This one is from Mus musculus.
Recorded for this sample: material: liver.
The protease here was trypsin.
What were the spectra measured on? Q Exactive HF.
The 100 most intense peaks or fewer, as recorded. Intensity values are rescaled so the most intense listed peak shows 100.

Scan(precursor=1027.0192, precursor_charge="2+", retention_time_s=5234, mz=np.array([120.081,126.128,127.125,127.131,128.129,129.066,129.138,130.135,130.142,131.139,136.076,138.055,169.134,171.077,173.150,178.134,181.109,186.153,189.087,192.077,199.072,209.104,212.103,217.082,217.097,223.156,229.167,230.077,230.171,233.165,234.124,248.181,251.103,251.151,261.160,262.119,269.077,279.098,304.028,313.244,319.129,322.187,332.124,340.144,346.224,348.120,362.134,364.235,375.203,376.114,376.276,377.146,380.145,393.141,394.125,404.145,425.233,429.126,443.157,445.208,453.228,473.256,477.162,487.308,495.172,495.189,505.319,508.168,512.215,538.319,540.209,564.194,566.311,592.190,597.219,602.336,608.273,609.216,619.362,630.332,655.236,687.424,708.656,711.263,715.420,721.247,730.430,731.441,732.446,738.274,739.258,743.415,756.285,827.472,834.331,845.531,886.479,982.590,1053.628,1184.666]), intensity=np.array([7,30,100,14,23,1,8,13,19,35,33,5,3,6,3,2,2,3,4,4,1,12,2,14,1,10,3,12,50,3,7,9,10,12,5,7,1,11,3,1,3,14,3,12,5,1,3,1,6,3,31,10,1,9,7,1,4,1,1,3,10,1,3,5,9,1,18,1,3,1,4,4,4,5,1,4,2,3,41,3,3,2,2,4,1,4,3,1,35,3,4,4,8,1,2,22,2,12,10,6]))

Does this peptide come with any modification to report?
Yes: a TMT 6/10/11-plex tag on K15.

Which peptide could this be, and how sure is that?
TDYDNFLMAHLINEK(+229.16)
ID confidence: 0.99

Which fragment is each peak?
m/z 127.125: reporter ion
m/z 230.171: intact tag
m/z 619.362: y3
m/z 732.446: y4
m/z 131.139: reporter ion
m/z 136.076: imm. Y
m/z 376.276: y1
m/z 126.128: reporter ion
m/z 128.129: reporter ion
m/z 845.531: y5
m/z 130.142: reporter ion
m/z 505.319: y2
m/z 127.131: reporter ion
m/z 217.082: b2
m/z 322.187: internal AHL
m/z 130.135: reporter ion
m/z 209.104: internal AH
m/z 251.151: internal HL
m/z 340.144: internal MAH
m/z 982.590: y6
m/z 230.077: internal DN
m/z 279.098: internal DY
m/z 251.103: internal DY-CO
m/z 223.156: internal HL-CO
m/z 377.146: internal DNF
m/z 453.228: internal LMAH
m/z 1053.628: y7
m/z 393.141: internal YDN
m/z 495.172: b4
m/z 129.138: reporter ion
m/z 756.285: b6
m/z 120.081: imm. F
m/z 262.119: internal NF
m/z 234.124: internal NF-CO
m/z 394.125: internal DYD
m/z 1184.666: y8
m/z 375.203: internal NFL
m/z 592.190: b5-NH3
m/z 261.160: internal FL
m/z 487.308: y2-H2O
m/z 602.336: y3-NH3
m/z 189.087: a2
m/z 540.209: internal YDNF
m/z 739.258: b6-NH3
m/z 609.216: b5
m/z 738.274: b6-H2O
m/z 477.162: b4-H2O
m/z 233.165: internal FL-CO
m/z 362.134: b3-H2O
m/z 181.109: internal AH-CO
m/z 380.145: b3
m/z 199.072: b2-H2O
m/z 364.235: internal HLI
m/z 508.168: internal DYDN
m/z 715.420: y4-NH3

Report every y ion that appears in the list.
y1, y2, y3, y4, y5, y6, y7 and y8.

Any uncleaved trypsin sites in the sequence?
Zero missed sites.